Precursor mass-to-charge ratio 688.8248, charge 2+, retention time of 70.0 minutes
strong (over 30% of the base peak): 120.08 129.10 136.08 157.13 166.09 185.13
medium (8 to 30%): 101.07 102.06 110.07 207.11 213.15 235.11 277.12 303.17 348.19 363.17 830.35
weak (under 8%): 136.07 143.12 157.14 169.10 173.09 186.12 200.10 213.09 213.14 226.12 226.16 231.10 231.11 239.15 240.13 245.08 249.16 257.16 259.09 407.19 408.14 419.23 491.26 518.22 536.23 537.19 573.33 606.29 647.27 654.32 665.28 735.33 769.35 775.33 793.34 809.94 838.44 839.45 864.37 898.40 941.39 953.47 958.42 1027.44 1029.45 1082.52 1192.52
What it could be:
#1 ALYAQKYDEEF (almost certain)
Modified residues: none
Monoisotopic mass: 1375.6296 Da
Explained intensity: 70%
Backbone bonds with an ion: 7 of 10
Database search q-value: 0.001
Protein: Exportin-2 (CSE1L, P55060)
Protein positions: 276-286
Taxon: Homo sapiens
Residues whose order the peaks leave open: A1-L2, Q5-Y7
Peak annotations: Imm-Q at 101.07, Imm-E at 102.06, Imm-F at 120.08, Imm-Y at 136.08, a2 at 157.13, y1 at 166.09, b2 at 185.13, AQ internal at 200.10, YA-CO internal at 207.11, EE-CO internal at 231.10, YA internal at 235.11, DE internal at 245.08, QK internal at 257.16, EE internal at 259.09, y2-H2O at 277.12, b3 at 348.19, YAQ internal at 363.17, KYD internal at 407.19, YDE internal at 408.14, b4 at 419.23, YAQK internal at 491.26, KYDE internal at 536.23, YDEE internal at 537.19, b7 at 838.44, y7-NH3 at 941.39, b8 at 953.47, y7 at 958.42, y8 at 1029.45, b9 at 1082.52, y9 at 1192.52

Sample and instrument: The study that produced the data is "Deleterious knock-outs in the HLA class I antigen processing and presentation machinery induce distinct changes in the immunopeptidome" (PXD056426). Sample: Homo sapiens. Recorded for this sample: strain: HAP1; material: cultured cells; extract: HLA class I immunopeptides (W6/32 immunoprecipitation). These are peptides measured without any protease digest. Which instrument and fragmentation? Q Exactive HF and HCD.